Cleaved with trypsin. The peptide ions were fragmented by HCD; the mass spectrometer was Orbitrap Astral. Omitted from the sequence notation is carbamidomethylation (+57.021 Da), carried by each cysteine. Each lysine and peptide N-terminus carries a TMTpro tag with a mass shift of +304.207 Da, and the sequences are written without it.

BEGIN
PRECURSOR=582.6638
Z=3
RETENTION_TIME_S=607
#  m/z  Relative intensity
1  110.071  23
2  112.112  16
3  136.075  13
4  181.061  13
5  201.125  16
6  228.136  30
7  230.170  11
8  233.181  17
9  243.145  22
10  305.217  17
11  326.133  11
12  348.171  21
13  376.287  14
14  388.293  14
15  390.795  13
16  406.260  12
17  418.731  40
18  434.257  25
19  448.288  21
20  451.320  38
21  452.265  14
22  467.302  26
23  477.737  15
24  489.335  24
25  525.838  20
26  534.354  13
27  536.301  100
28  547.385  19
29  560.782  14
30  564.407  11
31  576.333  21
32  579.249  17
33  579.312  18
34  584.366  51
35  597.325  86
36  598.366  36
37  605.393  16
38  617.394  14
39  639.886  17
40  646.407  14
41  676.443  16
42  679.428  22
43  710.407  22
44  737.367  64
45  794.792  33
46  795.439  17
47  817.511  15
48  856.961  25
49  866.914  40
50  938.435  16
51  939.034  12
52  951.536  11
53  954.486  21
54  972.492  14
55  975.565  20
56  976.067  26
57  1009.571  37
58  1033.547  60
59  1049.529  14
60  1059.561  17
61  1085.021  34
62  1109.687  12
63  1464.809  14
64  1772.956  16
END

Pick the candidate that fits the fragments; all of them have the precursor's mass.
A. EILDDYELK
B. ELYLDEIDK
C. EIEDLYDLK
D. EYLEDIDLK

EYLEDIDLK, candidate D.

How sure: 99%
Fragment assignments: 136.075 -> imm. Y; 305.217 -> intact tag; 406.260 -> a1; 434.257 -> b1; 451.320 -> y1; 547.385 -> y2-17; 564.407 -> y2; 579.312 -> b2-18; 597.325 -> b2; 679.428 -> y3; 710.407 -> b3; 954.486 -> b5; 1049.529 -> b6-18